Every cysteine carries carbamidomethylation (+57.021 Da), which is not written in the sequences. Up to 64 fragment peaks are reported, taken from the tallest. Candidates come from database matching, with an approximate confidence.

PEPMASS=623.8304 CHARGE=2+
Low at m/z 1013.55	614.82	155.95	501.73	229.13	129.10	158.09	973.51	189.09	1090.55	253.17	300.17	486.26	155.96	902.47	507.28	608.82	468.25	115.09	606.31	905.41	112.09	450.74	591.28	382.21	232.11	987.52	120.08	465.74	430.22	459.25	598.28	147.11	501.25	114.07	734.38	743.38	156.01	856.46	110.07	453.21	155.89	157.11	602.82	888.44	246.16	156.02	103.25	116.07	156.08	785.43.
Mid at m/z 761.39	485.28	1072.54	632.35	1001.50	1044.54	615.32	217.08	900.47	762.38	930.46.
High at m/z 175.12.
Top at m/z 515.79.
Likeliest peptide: SELREFPAAAR
Reliability: 99%
Other possibilities: none
Mods: none
Mass error: -0.3 ppm
Bonds covered: 9 of 10
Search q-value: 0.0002
Neutral mass: 1245.646 Da
Ion assignments: 112.09 imm(R-NH3), 120.08 imm(F), 157.11 y1-H2O, 158.09 y1-NH3, 175.12 y1, 189.09 a2, 217.08 b2, 229.13 y2-NH3, 246.16 y2, 300.17 y3-NH3, 430.22 b7++, 450.74 y8-NH3++, 459.25 y8++, 465.74 b8++, 468.25 b4-H2O, 485.28 y5, 486.26 b4, 507.28 y9-NH3++, 515.79 y9++, 598.28 b5-NH3, 614.82 parent-H2O++, 632.35 y6, 734.38 a6, 743.38 y7-H2O, 761.39 y7, 762.38 b6, 900.47 y8-NH3, 902.47 a8, 930.46 b8, 973.51 a9, 1001.50 b9, 1013.55 y9-NH3, 1044.54 a10, 1072.54 b10

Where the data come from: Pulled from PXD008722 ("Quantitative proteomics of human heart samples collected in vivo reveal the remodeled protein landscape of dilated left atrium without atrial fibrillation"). In terms of species, the sample is from Homo sapiens. Conditions of this sample: material: right atrium biopsy; clinical group: mitral valve regurgitation; fraction: 1. The proteins were cleaved with trypsin. Instrument: Q Exactive; fragmentation: HCD.